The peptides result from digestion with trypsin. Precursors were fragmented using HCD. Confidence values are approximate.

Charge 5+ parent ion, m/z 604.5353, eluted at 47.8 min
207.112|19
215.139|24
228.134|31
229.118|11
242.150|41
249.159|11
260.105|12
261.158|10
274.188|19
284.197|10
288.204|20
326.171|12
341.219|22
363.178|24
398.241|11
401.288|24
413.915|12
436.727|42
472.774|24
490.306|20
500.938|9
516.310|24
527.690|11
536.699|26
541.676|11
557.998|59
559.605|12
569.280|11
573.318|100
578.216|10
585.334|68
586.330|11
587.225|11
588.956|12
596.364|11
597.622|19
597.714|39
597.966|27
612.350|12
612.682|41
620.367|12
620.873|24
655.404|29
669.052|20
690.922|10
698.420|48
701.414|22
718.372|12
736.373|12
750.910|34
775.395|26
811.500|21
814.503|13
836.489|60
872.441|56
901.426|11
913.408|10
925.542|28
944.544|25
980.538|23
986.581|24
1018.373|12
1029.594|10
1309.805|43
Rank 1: IQVTGSEGELGIYPGHAPLLTAIKPGMIR (prob. 99%)
Precursor mass error: +1.0 ppm
Explained intensity: 34%
Backbone bonds with an ion: 13 of 28
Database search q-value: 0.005
Measured neutral mass: 3017.640 Da
Ion assignments: {"b2+": 242.15, "int. LGI": 284.20, "y2+": 288.20, "b3+": 341.22, "int. PGHA": 363.18, "y16+++": 558.00, "y5+": 573.32, "y17+++": 612.35, "y12++": 655.40, "y19+++": 669.05, "y13++": 690.92, "y6+": 701.41, "y7+": 814.50, "y16++": 836.49, "b9+": 901.43, "y9+": 986.58, "y12+": 1309.81}